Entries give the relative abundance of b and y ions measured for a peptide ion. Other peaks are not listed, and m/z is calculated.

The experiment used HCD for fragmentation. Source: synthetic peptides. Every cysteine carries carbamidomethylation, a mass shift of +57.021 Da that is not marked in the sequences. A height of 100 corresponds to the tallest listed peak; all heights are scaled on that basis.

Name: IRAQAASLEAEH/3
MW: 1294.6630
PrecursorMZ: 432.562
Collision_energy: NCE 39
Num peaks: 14
156.077 100 y1
235.148 3 b4++
270.192 10 b2
270.666 1 b5++
285.119 13 y2
341.230 7 b3
356.156 14 y3
469.288 32 b4
485.199 10 y4
540.325 27 b5
598.283 3 y5
611.362 8 b6
685.315 3 y6
698.394 5 b7

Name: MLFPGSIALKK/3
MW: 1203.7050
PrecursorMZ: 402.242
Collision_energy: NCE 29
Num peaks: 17
147.113 8 y1
230.168 2 y4++
245.132 22 b2
275.208 7 y2
286.710 1 y5++
358.737 2 y7++
388.292 7 y3
392.200 5 b3
407.263 100 y8++
459.329 19 y4
480.797 26 y9++
546.274 2 b5
572.413 5 y5
633.307 2 b6
659.445 6 y6
716.466 25 y7
813.519 31 y8

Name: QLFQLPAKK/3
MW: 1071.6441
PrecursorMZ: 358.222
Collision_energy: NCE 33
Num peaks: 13
147.113 22 y1
222.152 20 y4++
242.150 15 b2
275.208 37 y2
278.694 2 y5++
346.245 26 y3
389.218 21 b3
416.258 2 y7++
443.298 100 y4
517.277 2 b4
556.382 22 y5
684.440 4 y6
831.509 2 y7

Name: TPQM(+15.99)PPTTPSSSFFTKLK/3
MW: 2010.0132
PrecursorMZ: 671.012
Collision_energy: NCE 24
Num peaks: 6
474.202 22 b4
571.316 100 y10++
636.408 11 y5
769.417 67 y14++
870.403 33 b8
1141.625 33 y10

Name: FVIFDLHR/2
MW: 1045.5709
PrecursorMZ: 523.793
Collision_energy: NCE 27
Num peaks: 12
175.119 6 y1
247.144 54 b2
312.178 4 y2
344.182 3 y5++
360.228 8 b3
400.724 35 y6++
425.262 11 y3
450.259 9 y7++
540.289 21 y4
687.357 65 y5
800.441 100 y6
899.510 5 y7

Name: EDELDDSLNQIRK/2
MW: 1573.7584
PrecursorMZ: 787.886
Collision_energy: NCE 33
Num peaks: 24
147.113 9 y1
245.077 38 b2
303.214 29 y2
374.119 53 b3
416.298 15 y3
429.761 9 y7++
487.203 4 b4
487.275 10 y8++
544.357 16 y4
544.788 9 y9++
601.330 21 y10++
602.230 2 b5
658.399 45 y5
665.852 22 y11++
717.257 2 b6
723.365 10 y12++
771.484 22 y6
804.289 2 b7
858.516 62 y7
973.543 59 y8
1088.569 100 y9
1201.654 30 y10
1330.696 6 y11
1428.660 1 b12